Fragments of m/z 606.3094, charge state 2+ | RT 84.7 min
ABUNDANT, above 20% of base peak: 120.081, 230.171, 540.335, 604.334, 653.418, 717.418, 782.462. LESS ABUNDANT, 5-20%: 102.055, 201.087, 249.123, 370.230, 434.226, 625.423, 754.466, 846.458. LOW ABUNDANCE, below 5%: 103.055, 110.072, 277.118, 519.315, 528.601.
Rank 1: (tmt)-M(ox)GLGLEFEA, probability 99%
Mods: a TMT 6/10/11-plex tag on the N-terminus and oxidation on M1 | Measured neutral mass: 1210.604 Da | Order taken from the database: M1-G2, L3-G4, F7-A9
What each peak is: 102.055 Imm-E | 120.081 Imm-F | 201.087 y2-H2O+ | 230.171 intact tag | 249.123 internal EF-CO | 277.118 internal EF | 370.230 b2-CH4SO+ | 434.226 b2+ | 519.315 a3+ | 540.335 b4-CH4SO+ | 604.334 b4+ | 653.418 b5-CH4SO+ | 717.418 b5+ | 782.462 b6-CH4SO+ | 846.458 b6+

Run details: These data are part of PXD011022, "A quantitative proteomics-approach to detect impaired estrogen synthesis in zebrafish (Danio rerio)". Sampled organism(s): Danio rerio. Experimental condition: material: testis; time: 21 days exposure. Cleavage enzyme: trypsin. Run on Q Exactive.